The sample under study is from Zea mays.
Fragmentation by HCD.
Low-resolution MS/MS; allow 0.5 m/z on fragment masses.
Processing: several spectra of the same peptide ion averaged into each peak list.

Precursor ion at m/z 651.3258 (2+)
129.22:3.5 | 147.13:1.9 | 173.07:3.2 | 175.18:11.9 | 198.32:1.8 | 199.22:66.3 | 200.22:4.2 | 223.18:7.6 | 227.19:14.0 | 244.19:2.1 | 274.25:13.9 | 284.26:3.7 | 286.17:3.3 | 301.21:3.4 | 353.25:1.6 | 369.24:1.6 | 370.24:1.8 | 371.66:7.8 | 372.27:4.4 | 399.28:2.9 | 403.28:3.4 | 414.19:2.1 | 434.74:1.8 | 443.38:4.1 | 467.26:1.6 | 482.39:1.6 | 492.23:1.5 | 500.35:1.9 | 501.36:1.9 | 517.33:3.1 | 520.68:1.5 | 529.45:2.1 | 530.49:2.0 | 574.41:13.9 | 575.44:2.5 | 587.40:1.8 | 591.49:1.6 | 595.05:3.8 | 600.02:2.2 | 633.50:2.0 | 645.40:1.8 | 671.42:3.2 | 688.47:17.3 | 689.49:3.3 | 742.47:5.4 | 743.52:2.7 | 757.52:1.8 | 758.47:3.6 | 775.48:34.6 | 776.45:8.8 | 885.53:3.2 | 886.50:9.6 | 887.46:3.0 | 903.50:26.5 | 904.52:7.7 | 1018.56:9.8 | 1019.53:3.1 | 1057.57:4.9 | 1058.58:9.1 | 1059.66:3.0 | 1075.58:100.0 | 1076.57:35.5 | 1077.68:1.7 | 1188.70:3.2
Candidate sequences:
* LIGDQSNGNEVR (99%)
PTMs: none
Explained intensity: 82%
Bond coverage: 11 of 11
Order taken from the database: none
Marked peaks: y1 = 175.18 | a2 = 199.22 | b2 = 227.19 | y2 = 274.25 | b3 = 284.26 | b4 = 399.28 | y3 = 403.28 | y4 = 517.33 | y5 = 574.41 | y5 iso1 = 575.44 | y11^2+ = 595.05 | y6-NH3 = 671.42 | y6 = 688.47 | y6 iso1 = 689.49 | y7-NH3 = 758.47 | y7 = 775.48 | y7 iso1 = 776.45 | y8-H2O = 885.53 | y8-NH3 = 886.50 | y8-NH3 iso1 = 887.46 | y8 = 903.50 | y8 iso1 = 904.52 | y9 = 1018.56 | y9 iso1 = 1019.53 | y10-H2O = 1057.57 | y10-NH3 = 1058.58 | y10-NH3 iso1 = 1059.66 | y10 = 1075.58 | y10 iso1 = 1076.57 | y11 = 1188.70